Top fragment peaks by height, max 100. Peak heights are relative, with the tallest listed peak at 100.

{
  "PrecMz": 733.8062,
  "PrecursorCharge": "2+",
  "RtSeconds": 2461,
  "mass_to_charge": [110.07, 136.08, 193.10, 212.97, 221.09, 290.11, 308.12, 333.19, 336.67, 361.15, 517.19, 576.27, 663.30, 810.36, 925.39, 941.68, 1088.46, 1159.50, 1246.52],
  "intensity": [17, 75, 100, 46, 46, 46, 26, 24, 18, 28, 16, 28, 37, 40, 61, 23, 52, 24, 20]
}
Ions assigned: imm Y (136.08); a2 (193.10); b2 (221.09); b3-H2O (290.11); b3 (308.12); b4-H2O (361.15); y5 (576.27); y6 (663.30); y7 (810.36); y8 (925.39); y9 (1088.46); y10 (1159.50); y11 (1246.52)
Assignment: GYSAYDFSGQEDK, 99%
Calculated mass: 1465.5998 Da
Precursor mass error: -1.3 ppm
Intensity explained: 80%
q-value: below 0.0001
Protein match: Cathepsin O (CTSO, A0AAA9S7I8)
Residues: 210-222
Observed mass: 1465.598 Da
Stretches of unproven order: G1-Y2, G9-K13

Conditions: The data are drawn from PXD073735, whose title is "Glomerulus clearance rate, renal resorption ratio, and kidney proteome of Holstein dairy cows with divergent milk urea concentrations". In terms of species, the sample is from Bos taurus. The sample: strain: German Holstein; material: kidney cortex and medulla; medium: total mixed ration, 15% crude protein. Protein digestion was performed with trypsin. Instrument for these spectra: Q Exactive HF.